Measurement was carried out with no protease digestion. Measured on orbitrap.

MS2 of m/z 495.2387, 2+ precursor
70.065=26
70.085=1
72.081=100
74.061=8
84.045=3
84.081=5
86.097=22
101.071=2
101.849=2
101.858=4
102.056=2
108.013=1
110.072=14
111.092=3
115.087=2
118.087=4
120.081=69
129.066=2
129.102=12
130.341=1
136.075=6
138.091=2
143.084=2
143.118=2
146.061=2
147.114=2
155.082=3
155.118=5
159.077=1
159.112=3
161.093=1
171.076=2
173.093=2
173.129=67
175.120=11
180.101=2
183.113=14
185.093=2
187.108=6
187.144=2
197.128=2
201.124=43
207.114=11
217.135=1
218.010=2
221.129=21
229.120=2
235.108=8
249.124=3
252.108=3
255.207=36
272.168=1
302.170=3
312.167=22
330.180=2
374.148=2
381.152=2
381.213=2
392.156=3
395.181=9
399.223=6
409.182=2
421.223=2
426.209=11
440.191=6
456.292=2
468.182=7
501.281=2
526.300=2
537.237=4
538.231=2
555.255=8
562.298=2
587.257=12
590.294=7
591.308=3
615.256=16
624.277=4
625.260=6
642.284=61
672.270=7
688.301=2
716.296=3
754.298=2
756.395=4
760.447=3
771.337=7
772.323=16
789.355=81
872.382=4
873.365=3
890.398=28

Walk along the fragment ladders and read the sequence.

Precursor m/z = 495.2387, charge = 2+, neutral mass = 988.463 Da.

Take water plus a proton (19.018) as the start and read the y series from the C-terminus:
y1 118.087: +99.069 = V
y3 312.167: +194.080 = a gap, perhaps G + H
y4 426.209: +114.042 = N
y5 555.255: +129.046 = E
y6 642.284: +87.029 = S
y7 789.355: +147.071 = F
y8 890.398: +101.043 = T
Mass difference, last y ion to MH+: 99.07 = V

b series, read from the N-terminus, starting from a proton (1.007):
b2 201.124: +200.117 = a gap, perhaps L/I + S, or T + V
b 872.382: +671.258 = a gap, not read here
The last b ion falls 99.08 short of MH+ minus water, which corresponds to V

Sequence with mass gaps: VTFSEN<gap 194.080>V.

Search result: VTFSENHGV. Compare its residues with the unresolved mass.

HG weighs 194.080, for the gap of 194.080.
The whole peptide comes to 988.461 Da, against 988.463 measured.

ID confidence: 0.99
Ion assignments:
y1 +V 118.09
y3 +HG 312.17
y4 +N 426.21
y5 +E 555.26
y6 +S 642.28
y7 +F 789.36
y7^2 395.18
y8 +T 890.40
b2 +VT 201.12
b8 872.38
y4-NH3 409.18
y5-H2O 537.24
y5-NH3 538.23
y6-H2O 624.28
y6-NH3 625.26
y7-H2O 771.34
y7-NH3 772.32
y8-NH3 873.37
b2-H2O 183.11
b3-H2O 330.18
a2 173.13
int FS-CO 207.11
int TF-CO 221.13
int FS 235.11
int TF 249.12
int NH 252.11
int ENH 381.15
int SENH 468.18
Imm-V 72.08
Imm-T 74.06
Imm-E-H2O 84.05
Imm-E 102.06
Imm-H 110.07
Imm-F 120.08